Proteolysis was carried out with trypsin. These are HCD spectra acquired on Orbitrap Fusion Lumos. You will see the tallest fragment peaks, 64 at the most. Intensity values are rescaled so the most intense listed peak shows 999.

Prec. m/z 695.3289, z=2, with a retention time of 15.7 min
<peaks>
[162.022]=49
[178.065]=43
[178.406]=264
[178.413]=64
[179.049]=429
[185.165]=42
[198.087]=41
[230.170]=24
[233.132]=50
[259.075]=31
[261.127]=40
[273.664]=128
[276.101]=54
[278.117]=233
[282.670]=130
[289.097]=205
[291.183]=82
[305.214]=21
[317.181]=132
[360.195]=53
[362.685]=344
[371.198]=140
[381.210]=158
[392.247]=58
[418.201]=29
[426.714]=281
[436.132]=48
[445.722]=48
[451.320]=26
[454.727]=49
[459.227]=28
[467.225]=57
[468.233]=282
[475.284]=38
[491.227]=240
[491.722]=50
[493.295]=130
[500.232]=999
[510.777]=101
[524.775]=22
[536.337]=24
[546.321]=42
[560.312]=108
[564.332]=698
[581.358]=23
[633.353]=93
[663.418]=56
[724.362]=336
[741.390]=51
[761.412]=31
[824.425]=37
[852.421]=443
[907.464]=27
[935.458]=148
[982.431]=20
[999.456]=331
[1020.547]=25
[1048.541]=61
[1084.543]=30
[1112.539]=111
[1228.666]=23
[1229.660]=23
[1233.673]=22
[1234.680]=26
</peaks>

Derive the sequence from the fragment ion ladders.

Taking the precursor at m/z 695.3289 with its charge of 2+, we get a neutral mass of 1388.643 Da.

b-ion ladder, read starting at the N-terminus, from a single proton (1.007):
b1 392.247: +391.240 = S with the terminal +304.21
b2 493.295: +101.048 = T
b3 564.332: +71.037 = A
b4 724.362: +160.030 = C(+57.02)
b5 852.421: +128.059 = Q
b6 999.456: +147.035 = M(+15.99)
b7 1112.539: +113.083 = L/I
Spacing between the final b ion and MH+ minus water: 259.10 = a mass that would fit C(+57.02) + V, or M + Q

What the steps support is [TMTpro]-STAC[Carbamidomethyl]QM[Oxidation]L(259.10 Da); they leave the rest open. Mass does not tell L from I, so L stands for either.

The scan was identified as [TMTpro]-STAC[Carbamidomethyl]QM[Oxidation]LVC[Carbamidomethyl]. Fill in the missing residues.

VC[Carbamidomethyl] weighs 259.099, for the gap of 259.10.
Total: 1388.642 Da calculated, 1388.643 Da from the precursor.

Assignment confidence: 0.99
Explained peaks: y1 179.05, y2 278.12, tag ion 305.21, int. M[Oxidation]LV 360.20, b1 392.25, int. C[Carbamidomethyl]QM[Oxidation] 436.13, b2-H2O 475.28, b2 493.30, a3 536.34, b3-H2O 546.32, b3 564.33, b4 724.36, a5 824.43, b5 852.42, b6-CH4SO 935.46, b6-NH3 982.43, b6 999.46, b7-CH4SO 1048.54, a7 1084.54, b7 1112.54